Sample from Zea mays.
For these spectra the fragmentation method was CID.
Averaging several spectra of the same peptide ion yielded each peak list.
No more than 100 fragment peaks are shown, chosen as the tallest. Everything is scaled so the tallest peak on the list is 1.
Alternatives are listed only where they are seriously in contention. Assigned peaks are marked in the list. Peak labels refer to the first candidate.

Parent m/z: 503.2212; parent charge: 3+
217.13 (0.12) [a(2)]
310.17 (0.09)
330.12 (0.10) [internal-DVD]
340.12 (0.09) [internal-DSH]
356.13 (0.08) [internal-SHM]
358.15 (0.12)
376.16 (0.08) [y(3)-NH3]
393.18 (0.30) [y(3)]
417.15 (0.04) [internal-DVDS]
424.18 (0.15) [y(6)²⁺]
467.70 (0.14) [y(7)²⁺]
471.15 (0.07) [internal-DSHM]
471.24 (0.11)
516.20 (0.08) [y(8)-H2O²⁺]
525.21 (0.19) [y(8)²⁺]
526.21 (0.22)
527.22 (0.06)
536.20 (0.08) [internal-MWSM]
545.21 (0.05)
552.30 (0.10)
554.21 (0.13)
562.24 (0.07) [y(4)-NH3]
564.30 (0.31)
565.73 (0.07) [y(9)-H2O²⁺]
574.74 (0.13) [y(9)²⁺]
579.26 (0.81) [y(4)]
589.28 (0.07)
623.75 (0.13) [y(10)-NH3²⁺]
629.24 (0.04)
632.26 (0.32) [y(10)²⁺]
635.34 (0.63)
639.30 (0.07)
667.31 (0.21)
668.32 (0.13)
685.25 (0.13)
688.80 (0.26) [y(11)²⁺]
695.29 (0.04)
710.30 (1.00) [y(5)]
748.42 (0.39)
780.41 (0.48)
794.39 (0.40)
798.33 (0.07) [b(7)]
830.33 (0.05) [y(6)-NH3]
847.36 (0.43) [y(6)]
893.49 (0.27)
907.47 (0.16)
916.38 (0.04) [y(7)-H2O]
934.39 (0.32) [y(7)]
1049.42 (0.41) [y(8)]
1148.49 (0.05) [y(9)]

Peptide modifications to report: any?
Negative.

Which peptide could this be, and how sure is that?
MLDVDSHMWSMR 0.99

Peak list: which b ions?
b7.